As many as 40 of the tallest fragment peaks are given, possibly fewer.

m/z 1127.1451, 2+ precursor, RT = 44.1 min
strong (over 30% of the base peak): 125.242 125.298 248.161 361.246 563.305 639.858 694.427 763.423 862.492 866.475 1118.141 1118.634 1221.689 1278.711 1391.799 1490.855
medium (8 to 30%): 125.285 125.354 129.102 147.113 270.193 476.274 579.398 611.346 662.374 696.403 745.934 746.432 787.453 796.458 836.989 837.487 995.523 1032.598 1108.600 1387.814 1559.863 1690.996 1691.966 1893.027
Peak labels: y1 +K at 147.113 | y2 +T at 248.161 | y3 +I at 361.246 | y4 +D at 476.274 | y5 +S at 563.305 | y6 +V at 662.374 | y7 +T at 763.423 | y8 +V at 862.492 | y10 +GI at 1032.598 | y13 +ELL at 1387.814 | y15 +GD at 1559.863 | b2 +RL at 270.193 | b5 +PVI at 579.398 | b6 +D at 694.427 | b8 +GD at 866.475 | b9 +E at 995.523 | b10 +L at 1108.600 | b11 +L at 1221.689 | b11²⁺ at 611.346 | b12 +G at 1278.711 | b12²⁺ at 639.858 | b13 +I at 1391.799 | b13²⁺ at 696.403 | b14 +V at 1490.855 | b14²⁺ at 745.934 | b15²⁺ +T at 796.458 | b18 +VSD at 1893.027 | y1-H2O at 129.102 | b15-H2O²⁺ at 787.453 | b16-H2O²⁺ at 836.989 | b16-NH3²⁺ at 837.487 | p-H2O²⁺ at 1118.141 | p-NH3²⁺ at 1118.634 | b14²⁺ 13C at 746.432
Peptide call: RLPVIDGDELLGIVTVSDITK, probability 99%
PTMs: none
Share of listed intensity explained: 87%
Neutral mass: 2252.276 Da

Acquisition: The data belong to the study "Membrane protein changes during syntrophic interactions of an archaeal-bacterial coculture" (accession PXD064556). Organisms in this study: Nitratidesulfovibrio vulgaris str. Hildenborough and Methanococcus maripaludis S2. Sample details: treatment: monoculture; material: whole cells; medium: CCMA medium, anaerobic, 37 °C; time: stationary phase. Digested with trypsin. Instrument: Orbitrap Exploris 480 (fragmentation by HCD).